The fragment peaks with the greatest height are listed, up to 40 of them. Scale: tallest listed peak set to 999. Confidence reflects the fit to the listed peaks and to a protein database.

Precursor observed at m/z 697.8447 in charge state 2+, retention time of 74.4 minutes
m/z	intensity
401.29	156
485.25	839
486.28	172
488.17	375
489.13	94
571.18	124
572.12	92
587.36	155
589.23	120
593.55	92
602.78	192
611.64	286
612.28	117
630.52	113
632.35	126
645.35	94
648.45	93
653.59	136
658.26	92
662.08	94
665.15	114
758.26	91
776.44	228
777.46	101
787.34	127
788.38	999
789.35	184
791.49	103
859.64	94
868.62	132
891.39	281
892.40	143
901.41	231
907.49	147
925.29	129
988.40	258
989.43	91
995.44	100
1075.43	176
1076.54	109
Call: TAFSSLSNVSSER[Label:13C(6)15N(4)]
Estimated confidence: very strong
Modifications: a heavy SILAC label on R13; Error: +2.5 ppm; Bond coverage: 7 of 12; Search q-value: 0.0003; Protein match: Dystonin (DST, Q03001); Precursor neutral mass: 1393.675 Da; Stretches of unproven order: T1-F3, S7-N8, S11-R13
Assigned peaks: 401.29 y3 | 488.17 y4 | 489.13 y4 isotope | 587.36 y5 | 589.23 b6-H2O | 788.38 y7 | 789.35 y7 isotope | 901.41 y8 | 907.49 b9 | 988.40 y9 | 989.43 y9 isotope | 1075.43 y10 | 1076.54 y10 isotope

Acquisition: Origin (species): Homo sapiens. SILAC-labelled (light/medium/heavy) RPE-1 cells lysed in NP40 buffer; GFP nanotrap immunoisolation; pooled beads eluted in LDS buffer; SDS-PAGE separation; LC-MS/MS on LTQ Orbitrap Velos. Sample details: strain: RPE-1; material: cell lysate; extract: GFP nanotrap immunoprecipitation; silac channels: GFP (light), GFP-SNX3 (medium), GFP-SNX12 (heavy). Digest: trypsin. Precursors were fragmented using CID; instrument: LTQ Orbitrap Velos. The fragment scans are low resolution (about ±0.5 m/z).